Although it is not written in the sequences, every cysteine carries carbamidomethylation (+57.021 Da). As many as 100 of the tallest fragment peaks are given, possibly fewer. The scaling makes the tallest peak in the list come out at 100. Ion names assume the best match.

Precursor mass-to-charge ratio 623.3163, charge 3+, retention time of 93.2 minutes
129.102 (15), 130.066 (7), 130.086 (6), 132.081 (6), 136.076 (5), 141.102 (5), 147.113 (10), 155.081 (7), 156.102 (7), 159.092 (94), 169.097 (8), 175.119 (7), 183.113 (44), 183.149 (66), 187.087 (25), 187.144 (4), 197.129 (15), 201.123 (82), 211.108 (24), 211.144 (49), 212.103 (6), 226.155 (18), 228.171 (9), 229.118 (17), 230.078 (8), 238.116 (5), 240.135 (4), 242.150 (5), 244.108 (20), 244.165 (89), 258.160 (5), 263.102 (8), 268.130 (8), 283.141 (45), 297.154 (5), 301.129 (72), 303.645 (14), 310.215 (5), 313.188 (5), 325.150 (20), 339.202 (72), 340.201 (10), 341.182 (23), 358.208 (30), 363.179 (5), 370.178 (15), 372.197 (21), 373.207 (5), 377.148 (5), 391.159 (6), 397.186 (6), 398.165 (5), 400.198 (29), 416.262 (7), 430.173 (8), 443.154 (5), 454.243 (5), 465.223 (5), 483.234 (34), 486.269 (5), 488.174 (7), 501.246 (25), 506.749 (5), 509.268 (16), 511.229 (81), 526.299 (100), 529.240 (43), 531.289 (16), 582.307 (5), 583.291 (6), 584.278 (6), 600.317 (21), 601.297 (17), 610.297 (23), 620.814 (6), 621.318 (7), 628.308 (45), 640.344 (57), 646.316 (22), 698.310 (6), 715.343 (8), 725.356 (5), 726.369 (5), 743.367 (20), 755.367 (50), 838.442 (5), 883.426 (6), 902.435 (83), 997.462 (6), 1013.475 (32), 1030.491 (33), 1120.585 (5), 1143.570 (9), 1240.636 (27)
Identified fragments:
ion	m/z
y1	147.113
y2	244.165
y3	358.208
y5	526.299
y6	640.344
y7	755.367
y8	902.435
y9	1030.491
y10	1143.570
y11	1240.636
y11^2+	620.814
b2	229.118
b5	529.240
b6	628.308
b7	725.356
b8	838.442
y1-H2O	129.102
y1-NH3	130.086
y2-H2O	226.155
y3-NH3	341.182
y5-NH3	509.268
y9-NH3	1013.475
y9-H2O^2+	506.749
b2-H2O	211.108
b3-H2O	268.130
b4-H2O	325.150
b5-H2O	511.229
b6-H2O	610.297
a2	201.123
a5	501.246
a6	600.317
int. PA-CO	141.102
int. PA	169.097
int. PL-CO	183.149
int. VP	197.129
int. PL	211.144
int. NP	212.103
int. DN	230.078
int. LQ	242.150
int. GW	244.108
int. FD	263.102
int. NPA	283.141
int. GGW	301.129
int. VPL	310.215
int. PLQ	339.202
int. FDN	377.148
int. QFD	391.159
int. NPAN	397.186
int. DNPA	398.165
int. VGGW	400.198
int. PLQF	486.269
int. PLQFD	601.297
int. PLQFDN	715.343
imm W	159.092
y11^2+ M+1	621.318
Best hit: EVGGWVPLQFDNPANPK
Est. probability: 99%
Other contenders: n/a
Chemical formula: C86H126N22O25
Calculated mass: 1866.9264 Da
Mass error: +0.3 ppm
Explained intensity: 80%
Backbone bonds with an ion: 12 of 16
Protein: Cysteine synthase (cysK, A0AAX1JZP6)
Location: 136-152
Organism: Streptococcus mutans
Observed mass: 1866.927 Da
Residues the ladder does not order: E1-V2, G3-W5, P13-A14

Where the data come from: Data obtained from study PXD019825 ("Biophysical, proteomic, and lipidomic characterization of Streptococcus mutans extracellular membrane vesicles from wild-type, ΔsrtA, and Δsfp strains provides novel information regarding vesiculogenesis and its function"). Source organism: Streptococcus mutans serotype C. Sample conditions: material: cytoplasmic membrane; medium: Terleckyj defined medium; genotype: sfp deletion. Protease used: trypsin. Acquisition was done on Q Exactive HF.